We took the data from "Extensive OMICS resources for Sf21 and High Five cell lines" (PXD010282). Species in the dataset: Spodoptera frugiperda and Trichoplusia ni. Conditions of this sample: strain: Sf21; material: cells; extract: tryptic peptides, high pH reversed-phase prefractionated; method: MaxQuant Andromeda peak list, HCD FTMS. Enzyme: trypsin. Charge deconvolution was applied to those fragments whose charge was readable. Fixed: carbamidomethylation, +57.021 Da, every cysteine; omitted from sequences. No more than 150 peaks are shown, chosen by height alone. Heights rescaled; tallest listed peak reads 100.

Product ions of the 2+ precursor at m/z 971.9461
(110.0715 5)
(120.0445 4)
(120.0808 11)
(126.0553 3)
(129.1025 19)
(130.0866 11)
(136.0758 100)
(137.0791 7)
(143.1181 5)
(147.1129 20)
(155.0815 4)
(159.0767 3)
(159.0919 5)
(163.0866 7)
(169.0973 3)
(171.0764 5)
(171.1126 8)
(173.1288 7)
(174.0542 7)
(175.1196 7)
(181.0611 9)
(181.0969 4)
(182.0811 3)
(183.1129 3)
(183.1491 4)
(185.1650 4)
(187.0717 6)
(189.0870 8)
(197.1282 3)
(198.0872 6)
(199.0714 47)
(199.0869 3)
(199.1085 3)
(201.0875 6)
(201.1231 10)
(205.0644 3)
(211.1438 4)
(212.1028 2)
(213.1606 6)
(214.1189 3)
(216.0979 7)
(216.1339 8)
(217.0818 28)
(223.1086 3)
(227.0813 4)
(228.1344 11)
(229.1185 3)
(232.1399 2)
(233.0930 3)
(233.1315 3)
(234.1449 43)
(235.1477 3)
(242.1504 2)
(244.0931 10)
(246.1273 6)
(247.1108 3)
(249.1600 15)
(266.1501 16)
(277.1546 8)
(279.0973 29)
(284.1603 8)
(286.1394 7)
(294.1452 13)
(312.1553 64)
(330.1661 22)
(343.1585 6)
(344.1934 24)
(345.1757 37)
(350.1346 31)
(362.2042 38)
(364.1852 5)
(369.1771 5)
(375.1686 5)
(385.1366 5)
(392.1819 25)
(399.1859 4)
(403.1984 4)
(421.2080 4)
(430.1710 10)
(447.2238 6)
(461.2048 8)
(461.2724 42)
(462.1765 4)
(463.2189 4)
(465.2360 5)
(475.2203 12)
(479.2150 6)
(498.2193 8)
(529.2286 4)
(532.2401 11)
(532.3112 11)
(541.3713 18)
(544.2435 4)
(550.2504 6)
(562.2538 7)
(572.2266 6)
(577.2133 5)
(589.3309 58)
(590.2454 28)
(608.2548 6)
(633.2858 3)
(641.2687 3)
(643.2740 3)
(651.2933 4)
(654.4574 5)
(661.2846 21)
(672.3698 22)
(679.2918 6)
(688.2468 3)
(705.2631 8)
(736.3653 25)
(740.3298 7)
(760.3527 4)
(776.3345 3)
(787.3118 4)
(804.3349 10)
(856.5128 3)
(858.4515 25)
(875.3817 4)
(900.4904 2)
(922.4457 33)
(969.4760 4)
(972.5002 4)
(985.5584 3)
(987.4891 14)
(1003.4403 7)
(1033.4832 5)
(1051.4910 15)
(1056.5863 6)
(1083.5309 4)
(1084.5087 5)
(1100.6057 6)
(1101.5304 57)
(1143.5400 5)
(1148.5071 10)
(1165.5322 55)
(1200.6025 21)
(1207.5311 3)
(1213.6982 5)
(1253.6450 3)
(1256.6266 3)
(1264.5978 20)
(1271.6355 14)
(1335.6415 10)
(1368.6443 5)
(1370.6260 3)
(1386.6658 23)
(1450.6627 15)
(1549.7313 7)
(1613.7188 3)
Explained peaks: 147.1129 -> y1; 234.1449 -> y2; 362.2042 -> y3; 461.2724 -> y4; 532.3112 -> y5; 589.3309 -> y6; 736.3653 -> y7; 922.4457 -> y8; 1051.4910 -> y9; 1165.5322 -> y10; 1264.5978 -> y11; 1335.6415 -> y12; 1450.6627 -> y13; 1613.7188 -> y14; 217.0818 -> b2; 330.1661 -> b3; 608.2548 -> b5; 679.2918 -> b6; 1207.5311 -> b10; 129.1025 -> y1-H2O; 130.0866 -> y1-NH3; 216.1339 -> y2-H2O; 344.1934 -> y3-H2O; 345.1757 -> y3-NH3; 672.3698 -> y7-CH4SO; 858.4515 -> y8-CH4SO; 987.4891 -> y9-CH4SO; 1033.4832 -> y9-H2O; 1101.5304 -> y10-CH4SO; 1148.5071 -> y10-NH3; 1200.6025 -> y11-CH4SO; 1271.6355 -> y12-CH4SO; 1386.6658 -> y13-CH4SO; 1549.7313 -> y14-CH4SO; 199.0714 -> b2-H2O; 312.1553 -> b3-H2O; 475.2203 -> b4-H2O; 590.2454 -> b5-H2O; 661.2846 -> b6-H2O; 760.3527 -> b7-H2O; 875.3817 -> b8-NH3; 1003.4403 -> b9-H2O; 189.0870 -> a2; 143.1181 -> int. AV-CO; 159.0767 -> int. DA-CO; 171.1126 -> int. AV; 173.1288 -> int. SL-CO; 183.1129 -> int. SL-H2O; 187.0717 -> int. DA; 198.0872 -> int. QS-H2O; 201.1231 -> int. SL; 205.0644 -> int. M(ox)G; 214.1189 -> int. VN; 216.0979 -> int. QS; 228.1344 -> int. VQ; 244.0931 -> int. NE; 249.1600 -> int. LY-CO; 277.1546 -> int. LY; 279.0973 -> int. YD; 286.1394 -> int. DAV; 343.1585 -> int. VNE; 350.1346 -> int. YDA; 364.1852 -> int. SLY; 375.1686 -> int. M(ox)GAV; 392.1819 -> int. LYD; 430.1710 -> int. NEW; 463.2189 -> int. LYDA; 479.2150 -> int. SLYD; 136.0758 -> immonium Y; 159.0919 -> immonium W; 137.0791 -> immonium Y iso1; 235.1477 -> y2 iso1
Suggested sequence: ESLYDAVNEWM(ox)GAVQSK (prob. 99%)
Monoisotopic mass: 1941.8778 Da
Share of listed intensity explained: 76%
Backbone bonds with an ion: 15 of 16
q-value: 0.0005
Observed mass: 1941.878 Da